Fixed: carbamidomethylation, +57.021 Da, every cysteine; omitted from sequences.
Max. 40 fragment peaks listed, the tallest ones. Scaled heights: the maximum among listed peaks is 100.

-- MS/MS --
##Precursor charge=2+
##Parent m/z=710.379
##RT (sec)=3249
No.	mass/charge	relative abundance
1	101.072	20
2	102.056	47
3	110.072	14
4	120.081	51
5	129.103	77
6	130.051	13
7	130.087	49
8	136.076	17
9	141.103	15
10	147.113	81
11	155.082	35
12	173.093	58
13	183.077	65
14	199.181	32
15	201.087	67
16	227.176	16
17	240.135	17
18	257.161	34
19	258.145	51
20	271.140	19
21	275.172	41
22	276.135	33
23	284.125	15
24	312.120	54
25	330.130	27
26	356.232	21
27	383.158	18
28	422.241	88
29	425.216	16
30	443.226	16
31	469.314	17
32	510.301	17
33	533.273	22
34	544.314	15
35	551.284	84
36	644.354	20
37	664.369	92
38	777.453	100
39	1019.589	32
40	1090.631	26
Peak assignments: 147.11 [y(1)], 275.17 [y(2)], 422.24 [y(3)], 551.28 [y(4)], 664.37 [y(5)], 777.45 [y(6)], 1019.59 [y(7)], 510.30 [y(7)++], 1090.63 [y(8)], 201.09 [b(2)], 330.13 [b(3)], 129.10 [y(1)-H2O], 130.09 [y(1)-NH3], 257.16 [y(2)-H2O], 258.15 [y(2)-NH3], 533.27 [y(4)-H2O], 183.08 [b(2)-H2O], 312.12 [b(3)-H2O], 383.16 [b(4)-H2O], 102.06 [a(1)], 173.09 [a(2)], 199.18 [internal LL-CO], 227.18 [internal LL], 276.14 [internal FQ], 356.23 [internal K[GG]L], 425.22 [internal EAK[GG]-H2O], 443.23 [internal EAK[GG]], 469.31 [internal K[GG]LL], 101.07 [imm Q], 120.08 [imm F]
Proposed sequence: EAEAK[GG]LLEFQK
ID confidence: very high
Modified residues: a diglycine remnant of ubiquitin on K5; Elemental formula: C63H102N16O21; Monoisotopic mass: 1418.7405 Da; Bond coverage: 9 of 10; Order taken from the database: E1-A2

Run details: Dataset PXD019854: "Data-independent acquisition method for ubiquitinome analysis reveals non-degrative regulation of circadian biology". Organism of origin: Homo sapiens. Sample conditions: strain: U2OS; material: cells; treatment: MG132 (proteasome inhibitor); dose: 10 µM; time: 4 h; medium: DMEM with 10% fetal bovine serum; extract: diGly (K-ε-GG) antibody enrichment; fraction: pool P2. Protease: trypsin. Which instrument and fragmentation? Q Exactive and HCD.